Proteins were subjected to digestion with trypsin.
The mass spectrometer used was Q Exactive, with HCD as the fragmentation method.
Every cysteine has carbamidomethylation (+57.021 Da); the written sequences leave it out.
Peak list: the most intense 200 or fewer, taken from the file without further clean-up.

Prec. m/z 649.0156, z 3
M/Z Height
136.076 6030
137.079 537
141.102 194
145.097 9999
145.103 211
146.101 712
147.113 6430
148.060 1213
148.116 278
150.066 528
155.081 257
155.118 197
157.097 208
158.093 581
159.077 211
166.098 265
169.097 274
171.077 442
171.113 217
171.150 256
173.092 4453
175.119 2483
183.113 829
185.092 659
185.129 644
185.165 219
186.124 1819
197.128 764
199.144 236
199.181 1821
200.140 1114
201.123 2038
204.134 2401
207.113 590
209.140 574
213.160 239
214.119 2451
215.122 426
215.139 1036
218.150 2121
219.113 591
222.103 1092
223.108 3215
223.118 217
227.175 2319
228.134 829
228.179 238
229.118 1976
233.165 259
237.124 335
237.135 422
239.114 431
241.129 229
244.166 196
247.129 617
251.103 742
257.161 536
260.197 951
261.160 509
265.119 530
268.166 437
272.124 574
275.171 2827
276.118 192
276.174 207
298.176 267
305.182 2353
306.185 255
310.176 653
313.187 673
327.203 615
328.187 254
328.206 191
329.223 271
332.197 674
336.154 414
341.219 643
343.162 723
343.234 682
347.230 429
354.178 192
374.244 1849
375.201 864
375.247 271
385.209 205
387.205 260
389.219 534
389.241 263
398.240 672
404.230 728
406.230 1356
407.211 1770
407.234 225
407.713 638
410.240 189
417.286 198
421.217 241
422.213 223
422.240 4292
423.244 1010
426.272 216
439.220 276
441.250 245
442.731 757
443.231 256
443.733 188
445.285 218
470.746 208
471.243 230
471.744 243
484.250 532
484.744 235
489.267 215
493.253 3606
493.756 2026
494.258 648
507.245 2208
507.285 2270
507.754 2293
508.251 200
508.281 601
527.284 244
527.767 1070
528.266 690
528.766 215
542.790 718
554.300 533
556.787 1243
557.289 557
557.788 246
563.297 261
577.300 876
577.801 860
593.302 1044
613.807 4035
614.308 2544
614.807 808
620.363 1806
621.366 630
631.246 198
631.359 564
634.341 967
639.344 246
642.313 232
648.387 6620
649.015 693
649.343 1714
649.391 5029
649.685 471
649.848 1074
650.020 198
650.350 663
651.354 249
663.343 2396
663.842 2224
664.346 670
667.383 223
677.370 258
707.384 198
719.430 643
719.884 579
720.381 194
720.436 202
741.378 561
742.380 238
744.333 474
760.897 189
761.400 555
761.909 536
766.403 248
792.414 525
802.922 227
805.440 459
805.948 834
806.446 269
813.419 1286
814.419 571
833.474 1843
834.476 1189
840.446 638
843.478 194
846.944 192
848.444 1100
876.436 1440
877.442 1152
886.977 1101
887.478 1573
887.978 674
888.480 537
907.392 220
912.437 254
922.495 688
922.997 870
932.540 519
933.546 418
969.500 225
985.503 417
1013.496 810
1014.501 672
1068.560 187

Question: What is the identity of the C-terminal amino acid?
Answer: K = lysine.

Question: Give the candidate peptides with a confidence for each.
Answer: TAYTRPWHVNVITTSAK
Assignment confidence: near certain

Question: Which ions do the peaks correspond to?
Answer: 136.08 [immonium Y]; 137.08 [immonium Y M+1]; 145.10 [a2]; 146.10 [a2 M+1]; 147.11 [y1]; 148.12 [y1 M+1]; 155.08 [b2-H2O]; 159.08 [int SA]; 173.09 [b2]; 185.17 [int VI-CO]; 186.12 [int VN-CO]; 197.13 [int IT-H2O]; 200.14 [y2-H2O]; 201.12 [y2-NH3]; 209.14 [int HV-CO]; 213.16 [int VI]; 214.12 [int VN]; 215.12 [int VN M+1]; 215.14 [int IT]; 218.15 [y2]; 237.12 [int YT-CO]; 237.14 [int HV]; 265.12 [int YT]; 305.18 [y3]; 306.19 [y3 M+1]; 313.19 [int VNV]; 327.20 [int NVI]; 328.21 [int NVI M+1]; 336.15 [b3]; 406.23 [y4]; 407.23 [y4 M+1]; 421.22 [int YTR]; 426.27 [int VNVI]; 489.27 [y5-H2O]; 556.79 [b9^2]; 557.29 [b9^2 M+1]; 557.79 [b9^2 M+2]; 577.30 [int RPWH]; 593.30 [b5]; 613.81 [b10^2]; 614.31 [b10^2 M+1]; 614.81 [b10^2 M+2]; 620.36 [y6]; 621.37 [y6 M+1]; 649.02 [prec^3]; 663.34 [b11^2]; 663.84 [b11^2 M+1]; 664.35 [b11^2 M+2]; 719.43 [y7]; 719.88 [b12^2]; 720.38 [b12^2 M+1]; 720.44 [y7 M+1]; 761.40 [b13-H2O^2]; 805.44 [y14^2]; 805.95 [y14^2 M+1]; 806.45 [y14^2 M+2]; 833.47 [y8]; 834.48 [y8 M+1]; 848.44 [a7]; 876.44 [b7]; 877.44 [b7 M+1]; 886.98 [y15^2]; 887.48 [y15^2 M+1]; 887.98 [y15^2 M+2]; 888.48 [y15^2 M+3]; 922.50 [y16^2]; 923.00 [y16^2 M+1]; 932.54 [y9]; 933.55 [y9 M+1]; 985.50 [a8]; 1013.50 [b8]; 1014.50 [b8 M+1]